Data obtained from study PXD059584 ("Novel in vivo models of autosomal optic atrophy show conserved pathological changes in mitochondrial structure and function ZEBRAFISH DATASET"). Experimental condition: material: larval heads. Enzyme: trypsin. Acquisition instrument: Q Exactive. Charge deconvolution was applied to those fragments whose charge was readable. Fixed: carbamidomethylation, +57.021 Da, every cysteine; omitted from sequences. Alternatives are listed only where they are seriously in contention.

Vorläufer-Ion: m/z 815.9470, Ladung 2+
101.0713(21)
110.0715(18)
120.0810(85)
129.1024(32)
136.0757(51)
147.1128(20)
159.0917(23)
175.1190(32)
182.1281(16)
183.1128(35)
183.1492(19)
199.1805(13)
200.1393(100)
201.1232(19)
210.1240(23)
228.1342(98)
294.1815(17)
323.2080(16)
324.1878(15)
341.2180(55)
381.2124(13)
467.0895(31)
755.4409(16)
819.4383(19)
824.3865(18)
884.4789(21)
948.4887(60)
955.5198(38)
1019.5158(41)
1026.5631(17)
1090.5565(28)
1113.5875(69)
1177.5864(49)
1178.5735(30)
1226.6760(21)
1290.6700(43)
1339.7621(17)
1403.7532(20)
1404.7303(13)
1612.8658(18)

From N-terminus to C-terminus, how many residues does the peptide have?
It contains 15 residues.

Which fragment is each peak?
200.1393 is a2, 228.1342 is b2, 1113.5875 is y11-CH4SO, 948.4887 is y8, 341.2180 is b3, 1177.5864 is y11, 1290.6700 is y12, 1019.5158 is y9, 955.5198 is y9-CH4SO, 183.1128 is internal-LS-H2O, 175.1190 is y1, 1090.5565 is y10, 210.1240 is b2-H2O, 884.4789 is y8-CH4SO, 101.0713 is a1, 1226.6760 is y12-CH4SO, 1403.7532 is y13, 201.1232 is internal-LS, 819.4383 is y7, 1339.7621 is y13-CH4SO, 1026.5631 is y10-CH4SO, 323.2080 is b3-H2O, 755.4409 is y7-CH4SO, 324.1878 is b3-NH3

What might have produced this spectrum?
QVLLSAAEAAEM(+15.99)ILR
Certainty: confident, 99%

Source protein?
T-complex protein 1 subunit beta (cct2, Q6PBW6), residues 502 to 516.

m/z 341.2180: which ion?
The ion at m/z 341.2180 is b3, corresponding to the first 3 residues (QVL), charge 1+.

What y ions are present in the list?
y1, y7, y8, y9, y10, y11, y12 and y13.

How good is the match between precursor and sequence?
m/z (calc) = 815.9453; error = +2.1 ppm.